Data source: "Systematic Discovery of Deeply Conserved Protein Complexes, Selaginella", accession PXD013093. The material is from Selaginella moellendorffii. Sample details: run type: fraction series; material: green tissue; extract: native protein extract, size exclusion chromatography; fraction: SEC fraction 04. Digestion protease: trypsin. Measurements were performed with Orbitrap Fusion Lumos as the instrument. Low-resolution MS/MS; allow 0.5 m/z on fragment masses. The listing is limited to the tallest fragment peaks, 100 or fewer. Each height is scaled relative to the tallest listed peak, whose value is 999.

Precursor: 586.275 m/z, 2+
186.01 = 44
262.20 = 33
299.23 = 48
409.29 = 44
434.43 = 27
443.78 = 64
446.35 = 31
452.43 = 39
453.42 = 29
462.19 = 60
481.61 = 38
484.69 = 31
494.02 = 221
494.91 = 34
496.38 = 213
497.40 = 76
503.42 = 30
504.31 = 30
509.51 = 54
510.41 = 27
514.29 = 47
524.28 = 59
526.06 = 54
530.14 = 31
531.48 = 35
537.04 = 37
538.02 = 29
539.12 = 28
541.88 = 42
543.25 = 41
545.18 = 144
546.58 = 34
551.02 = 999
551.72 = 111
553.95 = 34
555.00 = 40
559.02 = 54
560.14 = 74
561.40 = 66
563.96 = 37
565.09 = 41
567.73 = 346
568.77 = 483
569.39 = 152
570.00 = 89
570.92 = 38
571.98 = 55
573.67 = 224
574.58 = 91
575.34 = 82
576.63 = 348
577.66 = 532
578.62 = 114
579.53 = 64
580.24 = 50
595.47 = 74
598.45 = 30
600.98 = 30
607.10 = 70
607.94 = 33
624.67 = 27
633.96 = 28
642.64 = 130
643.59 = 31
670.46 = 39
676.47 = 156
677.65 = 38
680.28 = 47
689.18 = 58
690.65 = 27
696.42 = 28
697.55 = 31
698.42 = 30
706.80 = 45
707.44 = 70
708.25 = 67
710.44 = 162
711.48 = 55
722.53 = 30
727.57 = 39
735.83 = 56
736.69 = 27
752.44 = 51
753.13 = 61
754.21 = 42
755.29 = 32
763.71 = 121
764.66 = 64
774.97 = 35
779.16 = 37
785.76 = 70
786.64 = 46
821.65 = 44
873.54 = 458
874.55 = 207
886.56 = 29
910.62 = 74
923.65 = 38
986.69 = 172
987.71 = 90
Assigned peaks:
  262.20 y2+ +SR
  409.29 y3+ +M(+15.99)
  496.38 y4+ +S
  595.47 y5+ +V
  710.44 y6+ +D
  873.54 y7+ +Y
  986.69 y8+ +I
  494.02 y8++
  299.23 b3+ +GQI
  676.47 b6+ +YDV
  910.62 b8+ +SM(+15.99)
  434.43 a4+
  577.66 parent-H2O++
  497.40 y4+ M+1
  677.65 b6+ M+1
  711.48 y6+ M+1
  874.55 y7+ M+1
  987.71 y8+ M+1
Candidate: GQIYDVSM(+15.99)SR
How sure: very strong, 99%
Modifications: oxidation on M8
Molecular formula: C48H78N14O18S
Observed mass: 1170.535 Da